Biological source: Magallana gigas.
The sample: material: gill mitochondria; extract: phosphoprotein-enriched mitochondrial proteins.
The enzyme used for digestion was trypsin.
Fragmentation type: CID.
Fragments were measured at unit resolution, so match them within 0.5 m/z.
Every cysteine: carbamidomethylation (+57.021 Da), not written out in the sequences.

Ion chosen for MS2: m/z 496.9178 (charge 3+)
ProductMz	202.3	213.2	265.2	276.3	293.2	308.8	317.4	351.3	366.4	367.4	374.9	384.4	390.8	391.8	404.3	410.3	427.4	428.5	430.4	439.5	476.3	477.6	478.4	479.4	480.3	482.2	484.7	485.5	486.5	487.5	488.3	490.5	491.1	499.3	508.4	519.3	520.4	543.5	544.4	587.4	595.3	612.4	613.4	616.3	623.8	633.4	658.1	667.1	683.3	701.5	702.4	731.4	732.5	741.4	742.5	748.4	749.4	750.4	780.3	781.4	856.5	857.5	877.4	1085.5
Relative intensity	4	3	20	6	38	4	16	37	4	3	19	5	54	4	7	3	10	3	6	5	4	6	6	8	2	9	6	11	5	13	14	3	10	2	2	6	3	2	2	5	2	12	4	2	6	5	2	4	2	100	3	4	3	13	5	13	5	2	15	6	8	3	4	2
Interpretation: RVQDLEDNDKTR, 0.99
Formula: C59H101N21O24 | Calculated mass: 1487.7328 Da | Bonds covered: 8 of 11 | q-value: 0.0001 | Observed mass: 1487.732 Da
Peaks accounted for:
276.3  y2
293.2  y7(3+)
317.4  y5(2+)
374.9  y6(2+)
384.4  b3
404.3  y3
482.2  b4-17
491.1  precursor-18(3+)
499.3  b4
519.3  y4
520.4  y4 13C
543.5  b9(2+)
612.4  b5
613.4  b5 13C
616.3  y5-17
633.4  y5
741.4  b6
742.5  b6 13C
748.4  y6
749.4  y6 13C
856.5  b7
857.5  b7 13C
877.4  y7
1085.5  b9